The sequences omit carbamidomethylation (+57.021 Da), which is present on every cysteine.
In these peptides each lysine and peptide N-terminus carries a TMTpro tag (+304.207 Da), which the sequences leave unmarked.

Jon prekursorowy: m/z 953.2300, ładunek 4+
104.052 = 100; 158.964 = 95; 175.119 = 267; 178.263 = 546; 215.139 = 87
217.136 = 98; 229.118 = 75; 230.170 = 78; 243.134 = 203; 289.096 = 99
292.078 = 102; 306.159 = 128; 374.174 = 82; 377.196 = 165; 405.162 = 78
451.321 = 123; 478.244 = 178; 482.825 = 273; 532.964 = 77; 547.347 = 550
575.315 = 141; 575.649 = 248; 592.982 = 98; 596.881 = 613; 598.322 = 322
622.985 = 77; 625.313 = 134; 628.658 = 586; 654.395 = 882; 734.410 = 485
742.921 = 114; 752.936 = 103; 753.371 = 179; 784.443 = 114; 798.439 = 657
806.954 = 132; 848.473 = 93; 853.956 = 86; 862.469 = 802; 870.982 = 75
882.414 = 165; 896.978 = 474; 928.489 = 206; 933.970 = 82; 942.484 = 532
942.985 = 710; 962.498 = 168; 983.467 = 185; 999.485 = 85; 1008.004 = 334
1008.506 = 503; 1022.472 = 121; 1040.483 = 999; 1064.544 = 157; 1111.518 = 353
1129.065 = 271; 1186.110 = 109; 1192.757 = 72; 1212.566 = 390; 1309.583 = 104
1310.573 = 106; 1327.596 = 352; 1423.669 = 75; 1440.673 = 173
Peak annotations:
M immonium: 104.052
y1: 175.119
int LE-CO: 215.139
int VE: 229.118
int LE: 243.134
int CQ: 289.096
int CM: 292.078
y2: 306.159
int MLE: 374.174
y3: 377.196
int CML: 405.162
y4: 478.244
b3^2: 482.825
b4^2: 547.347
b5^2: 596.881
y5: 625.313
b6^2: 654.395
b7^2: 734.410
y6: 753.371
b8^2: 798.439
b9-NH3^2: 853.956
b9^2: 862.469
y7: 882.414
b10-NH3^2: 933.970
b10^2: 942.484
b10^2 iso1: 942.985
y8: 983.467
b11-NH3^2: 999.485
b11^2: 1008.004
b11^2 iso1: 1008.506
y9-H2O: 1022.472
y9: 1040.483
b12^2: 1064.544
y10: 1111.518
b13^2: 1129.065
b5: 1192.757
y11: 1212.566
y22^2: 1309.583
y12-NH3: 1310.573
y12: 1327.596
y13: 1440.673
Call: KQVEVDCQQCMLEILDTAGTEQFTAMR 99%
Chemical formula: C148[13C]14H267N39[15N]4O53S4
Calculated mass: 3808.8753 Da
Mass error: +4.1 ppm
Bond coverage: 24 of 26
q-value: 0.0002
From protein: Ras-related protein Rap-1A (Rap1a, P62835)
Organism: Mus musculus
Observed mass: 3808.891 Da
Residues the ladder does not order: K1-V3

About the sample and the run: This one is from Mus musculus. Recorded for this sample: material: heart. Peptides were generated by digestion with trypsin. Precursors were fragmented using HCD; instrument: Orbitrap Fusion Lumos.